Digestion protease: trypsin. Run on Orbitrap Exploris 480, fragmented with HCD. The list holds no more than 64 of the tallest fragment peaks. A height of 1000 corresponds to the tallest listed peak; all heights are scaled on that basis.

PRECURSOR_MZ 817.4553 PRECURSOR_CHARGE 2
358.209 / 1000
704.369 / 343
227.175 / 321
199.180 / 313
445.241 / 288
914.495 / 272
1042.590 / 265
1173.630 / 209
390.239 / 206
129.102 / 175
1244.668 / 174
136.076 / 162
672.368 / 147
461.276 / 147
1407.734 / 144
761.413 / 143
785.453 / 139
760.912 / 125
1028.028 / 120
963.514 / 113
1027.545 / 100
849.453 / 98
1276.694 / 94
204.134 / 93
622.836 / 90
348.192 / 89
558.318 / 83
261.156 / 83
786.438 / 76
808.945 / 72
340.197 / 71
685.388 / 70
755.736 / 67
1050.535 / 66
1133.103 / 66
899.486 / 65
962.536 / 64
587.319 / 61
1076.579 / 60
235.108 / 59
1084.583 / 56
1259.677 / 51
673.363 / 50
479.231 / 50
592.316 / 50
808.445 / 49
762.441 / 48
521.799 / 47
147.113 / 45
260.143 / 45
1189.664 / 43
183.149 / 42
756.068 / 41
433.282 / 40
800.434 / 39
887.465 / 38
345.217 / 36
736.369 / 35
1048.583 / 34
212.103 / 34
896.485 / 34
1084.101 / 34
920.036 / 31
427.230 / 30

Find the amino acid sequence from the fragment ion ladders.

Since the precursor at m/z 817.4553 has charge 2+, its neutral mass is 1632.896 Da.

y series, read from the C-terminus, starting from water plus a proton (19.018):
y1 147.113: +128.095 = K
y2 204.134: +57.021 = G
y3 261.156: +57.022 = G
y4 358.209: +97.053 = P
y5 445.241: +87.032 = S
y7 672.368: +227.127 = maybe A + R, or L/I + N, or Q + V; order not shown
y8 785.453: +113.085 = L/I
y9 914.495: +129.042 = E
y10 1042.590: +128.095 = K
y11 1173.630: +131.040 = M
y12 1244.668: +71.038 = A
y13 1407.734: +163.066 = Y
Mass difference, last y ion to MH+: 226.17 = a mass that would fit L/I + L/I

b ions in order from the N-terminus, measured from a proton (1.007):
b2 227.175: +226.168 = a mass that would fit L/I + L/I
b3 390.239: +163.064 = Y
b4 461.276: +71.037 = A
b5 592.316: +131.040 = M
b7 849.453: +257.137 = maybe E + K, or R + T; order not shown
b8 962.536: +113.083 = L/I
b9 1076.579: +114.043 = N
b10 1189.664: +113.085 = L/I
b11 1276.694: +87.030 = S

The steps fix [gap 226.168]YAMKELNLSPGGK, where a mass stands for residues that they leave open. Any L could be I.

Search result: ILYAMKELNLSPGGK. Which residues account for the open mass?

IL weighs 226.168, for the gap of 226.168.
The whole peptide comes to 1632.891 Da, against 1632.896 measured.

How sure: 99%
Fragment matches:
147.113: y1
204.134: y2
261.156: y3
358.209: y4
445.241: y5
672.368: y7
785.453: y8
914.495: y9
1042.590: y10
521.799: y10²⁺
1173.630: y11
587.319: y11²⁺
1244.668: y12
622.836: y12²⁺
1407.734: y13
704.369: y13²⁺
760.912: y14²⁺
227.175: b2
390.239: b3
461.276: b4
592.316: b5
849.453: b7
962.536: b8
1076.579: b9
1189.664: b10
1276.694: b11
129.102: y1-H2O
340.197: y4-H2O
427.230: y5-H2O
896.485: y9-H2O
1259.677: b11-NH3
199.180: a2
433.282: a4
1048.583: a9
808.445: p-H2O²⁺
808.945: p-NH3²⁺
212.103: PGG internal
235.108: YA internal
260.143: MK internal
348.192: LYA internal
479.231: LYAM internal
136.076: Imm-Y
761.413: y14²⁺+i